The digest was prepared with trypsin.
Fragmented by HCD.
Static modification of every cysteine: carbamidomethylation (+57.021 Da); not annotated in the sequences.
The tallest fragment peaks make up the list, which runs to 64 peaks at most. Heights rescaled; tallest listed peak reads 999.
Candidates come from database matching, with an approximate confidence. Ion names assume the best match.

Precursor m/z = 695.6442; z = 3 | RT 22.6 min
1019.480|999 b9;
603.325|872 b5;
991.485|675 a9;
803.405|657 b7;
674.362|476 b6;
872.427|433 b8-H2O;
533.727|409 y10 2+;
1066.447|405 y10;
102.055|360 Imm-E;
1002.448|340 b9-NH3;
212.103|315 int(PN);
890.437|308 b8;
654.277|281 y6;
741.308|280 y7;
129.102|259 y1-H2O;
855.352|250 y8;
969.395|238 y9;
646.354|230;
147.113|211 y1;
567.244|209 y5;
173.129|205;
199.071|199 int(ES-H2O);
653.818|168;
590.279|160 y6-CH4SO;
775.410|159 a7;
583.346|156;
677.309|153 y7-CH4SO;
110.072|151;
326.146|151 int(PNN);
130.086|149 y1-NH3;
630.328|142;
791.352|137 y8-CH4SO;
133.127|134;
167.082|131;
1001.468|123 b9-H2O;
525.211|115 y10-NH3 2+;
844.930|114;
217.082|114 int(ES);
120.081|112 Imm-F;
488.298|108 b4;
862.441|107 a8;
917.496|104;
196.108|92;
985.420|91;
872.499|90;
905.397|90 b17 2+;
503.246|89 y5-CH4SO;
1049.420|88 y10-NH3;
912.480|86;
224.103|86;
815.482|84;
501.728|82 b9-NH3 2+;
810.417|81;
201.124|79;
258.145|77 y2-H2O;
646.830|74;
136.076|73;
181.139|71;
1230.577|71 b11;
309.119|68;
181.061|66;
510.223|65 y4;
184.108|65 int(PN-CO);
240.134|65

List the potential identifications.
{"RIAFDAESEPNNSSGSM(+15.99)EK": "99%"}

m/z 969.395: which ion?
m/z 969.395 is labelled y9, which refers to the last 9 residues (NNSSGSMEK), charge 1+.

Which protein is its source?
Engulfment and cell motility protein 1 (ELMO1, Q92556), residues 329 to 347.

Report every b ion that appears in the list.
b4, b5, b6, b7, b8, b9, b11 and b17.